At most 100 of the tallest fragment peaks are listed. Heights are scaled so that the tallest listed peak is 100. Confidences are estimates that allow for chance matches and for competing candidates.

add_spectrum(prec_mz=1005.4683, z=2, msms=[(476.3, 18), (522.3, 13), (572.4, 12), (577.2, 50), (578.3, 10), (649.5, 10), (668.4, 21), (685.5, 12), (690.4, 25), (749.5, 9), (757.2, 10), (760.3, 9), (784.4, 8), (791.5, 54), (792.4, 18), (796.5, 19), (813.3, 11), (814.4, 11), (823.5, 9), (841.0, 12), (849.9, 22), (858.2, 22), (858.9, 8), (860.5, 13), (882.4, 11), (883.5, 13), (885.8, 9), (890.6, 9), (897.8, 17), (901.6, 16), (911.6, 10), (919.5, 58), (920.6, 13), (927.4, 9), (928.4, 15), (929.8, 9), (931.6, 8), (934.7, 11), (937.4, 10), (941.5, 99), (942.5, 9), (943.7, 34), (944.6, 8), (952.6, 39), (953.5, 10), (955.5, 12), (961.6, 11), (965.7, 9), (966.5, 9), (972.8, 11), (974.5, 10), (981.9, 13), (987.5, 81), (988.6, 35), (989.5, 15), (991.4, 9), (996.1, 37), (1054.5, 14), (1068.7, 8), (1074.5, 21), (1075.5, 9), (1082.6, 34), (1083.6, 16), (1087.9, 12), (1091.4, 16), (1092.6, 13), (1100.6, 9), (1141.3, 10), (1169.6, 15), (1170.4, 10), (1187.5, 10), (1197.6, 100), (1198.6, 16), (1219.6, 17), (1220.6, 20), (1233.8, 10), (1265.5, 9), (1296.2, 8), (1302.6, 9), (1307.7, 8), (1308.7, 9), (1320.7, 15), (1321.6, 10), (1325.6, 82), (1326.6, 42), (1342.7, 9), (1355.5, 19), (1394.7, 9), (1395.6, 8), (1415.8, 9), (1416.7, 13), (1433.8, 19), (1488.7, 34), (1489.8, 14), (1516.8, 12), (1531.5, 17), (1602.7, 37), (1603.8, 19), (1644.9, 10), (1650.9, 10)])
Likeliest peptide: FFINYQDYQTLTDADR (firm)
PTMs: none; Formula: C91H128N22O30; Monoisotopic mass: 2008.9167 Da; Error: +2.7 ppm; Intensity explained: 49%; Backbone bonds with an ion: 10 of 15; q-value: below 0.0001; Stretches of unproven order: F1-I3, D13-R16
Fragment ions: 1197.6 y10+ | 1325.6 y11+ | 919.5 y8+ | 791.5 y7+ | 577.2 y5+ | 1326.6 y11+ 13C | 1602.7 y13+ | 996.1 prec-H2O++ | 1488.7 y12+ | 1082.6 y9+ | 690.4 y6+ | 668.4 b5-NH3+ | 1074.5 b8-NH3+ | 1603.8 y13+ 13C | 796.5 b6-NH3+ | 1433.8 b11+ | 476.3 y4+ | 792.4 y7+ 13C | 1219.6 b9+ | 1198.6 y10+ 13C | 1083.6 y9+ 13C | 1091.4 b8+ | 928.4 b7+ | 1320.7 b10+ | 1489.8 y12+ 13C | 920.6 y8+ 13C | 1092.6 b8+ 13C | 1416.7 b11-NH3+ | 522.3 b4+ | 685.5 b5+ | 1516.8 b12-H2O+ | 813.3 b6+ | 1321.6 b10+ 13C | 578.3 y5+ 13C | 1302.6 b10-H2O+ | 1075.5 b8-NH3+ 13C

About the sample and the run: Species in the dataset: Bathymodiolus thermophilus and Bathymodiolus azoricus. Digestion: trypsin. Fragment m/z values are accurate only to about 0.5.